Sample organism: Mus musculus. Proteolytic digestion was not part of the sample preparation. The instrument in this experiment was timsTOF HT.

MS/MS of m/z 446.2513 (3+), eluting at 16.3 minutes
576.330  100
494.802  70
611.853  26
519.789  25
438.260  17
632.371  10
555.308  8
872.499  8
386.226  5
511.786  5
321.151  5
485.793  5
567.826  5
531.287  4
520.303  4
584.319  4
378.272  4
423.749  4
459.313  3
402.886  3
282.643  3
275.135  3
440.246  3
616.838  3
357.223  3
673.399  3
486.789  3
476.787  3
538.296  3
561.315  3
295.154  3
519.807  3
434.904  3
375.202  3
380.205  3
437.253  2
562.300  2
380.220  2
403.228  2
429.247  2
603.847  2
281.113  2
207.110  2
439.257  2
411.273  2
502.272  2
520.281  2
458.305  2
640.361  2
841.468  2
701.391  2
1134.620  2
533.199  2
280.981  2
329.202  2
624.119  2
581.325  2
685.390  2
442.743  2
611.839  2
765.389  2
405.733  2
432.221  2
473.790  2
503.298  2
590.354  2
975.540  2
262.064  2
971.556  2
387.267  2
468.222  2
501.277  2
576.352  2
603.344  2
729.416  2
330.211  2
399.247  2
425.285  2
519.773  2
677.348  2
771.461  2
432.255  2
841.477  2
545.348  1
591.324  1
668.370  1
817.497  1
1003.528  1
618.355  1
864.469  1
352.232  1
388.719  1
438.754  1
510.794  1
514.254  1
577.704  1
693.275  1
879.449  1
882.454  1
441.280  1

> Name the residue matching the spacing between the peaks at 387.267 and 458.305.
The spacing comes out at 71.038. That corresponds to alanine (A), residue mass 71.037.

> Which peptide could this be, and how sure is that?
GGAYVTRSSAVRL, probability 99%

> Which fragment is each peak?
387.267,y3 +VRL
458.305,y4 +A
545.348,y5 +S
632.371,y6 +S
494.802,y9 2+ +VTR
576.330,y10 2+ +Y
611.853,y11 2+ +A
640.361,y12 2+ +G
879.449,b9
441.280,y4-NH3
771.461,y7-NH3
386.226,y7-NH3 2+
872.499,y8-NH3
971.556,y9-NH3
485.793,y9-H2O 2+
1134.620,y10-NH3
567.826,y10-NH3 2+
603.344,y11-NH3 2+
440.246,p-H2O 3+
357.223,internal VTR
432.221,internal TRSS
603.847,y11-NH3 2+ 13C

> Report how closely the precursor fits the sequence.
The m/z calculates to 446.2492, so the error is +4.6 ppm.

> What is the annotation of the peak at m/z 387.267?
m/z 387.267 = y3; the last 3 residues (VRL), charge 1+.

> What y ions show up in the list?
y3, y4, y5, y6, y9, y10, y11 and y12.

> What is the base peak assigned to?
Peak at m/z 576.330, assigned y10 2+: the last 10 residues (YVTRSSAVRL), charge 2+.